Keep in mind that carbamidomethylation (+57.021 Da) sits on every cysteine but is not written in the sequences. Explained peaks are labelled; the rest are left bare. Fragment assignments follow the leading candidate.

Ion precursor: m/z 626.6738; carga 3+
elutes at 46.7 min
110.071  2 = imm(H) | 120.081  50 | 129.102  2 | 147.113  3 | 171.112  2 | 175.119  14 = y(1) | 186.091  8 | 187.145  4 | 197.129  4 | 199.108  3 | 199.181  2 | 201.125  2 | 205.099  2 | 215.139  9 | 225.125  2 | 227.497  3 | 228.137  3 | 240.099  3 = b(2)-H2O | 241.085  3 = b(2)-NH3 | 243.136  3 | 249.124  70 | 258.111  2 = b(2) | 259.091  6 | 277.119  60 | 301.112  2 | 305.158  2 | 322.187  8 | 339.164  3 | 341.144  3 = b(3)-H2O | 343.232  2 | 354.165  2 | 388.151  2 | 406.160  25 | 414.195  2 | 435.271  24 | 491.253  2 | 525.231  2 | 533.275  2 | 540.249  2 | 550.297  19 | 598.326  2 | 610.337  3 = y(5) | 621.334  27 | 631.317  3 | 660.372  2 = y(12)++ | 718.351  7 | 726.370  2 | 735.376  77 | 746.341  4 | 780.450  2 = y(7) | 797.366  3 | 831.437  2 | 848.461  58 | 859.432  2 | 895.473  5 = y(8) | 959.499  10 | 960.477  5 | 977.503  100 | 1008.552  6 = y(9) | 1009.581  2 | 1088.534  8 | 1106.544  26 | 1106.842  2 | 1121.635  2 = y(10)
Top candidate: EQTLSPTIIN(+0.98)GLHNIAR
Assignment confidence: high
Error: -0.6 ppm; Share of listed intensity explained: 7%; Bonds covered: 8 of 16; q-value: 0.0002; Source protein: Protein transport protein Sec31A (SEC31A, A0AAA9SZZ0); Location: 1192-1208; Measured neutral mass: 1877.000 Da; Residues the ladder does not order: E1-Q2, T3-S5, P6-T7, G11-L12, H13-A16

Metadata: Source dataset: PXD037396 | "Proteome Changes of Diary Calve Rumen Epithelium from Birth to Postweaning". The sample originates from Bos taurus. Experimental condition: strain: Holstein; material: rumen epithelium. Proteins were cut into peptides with trypsin. MS2 spectra: HCD, acquired on Q Exactive HF.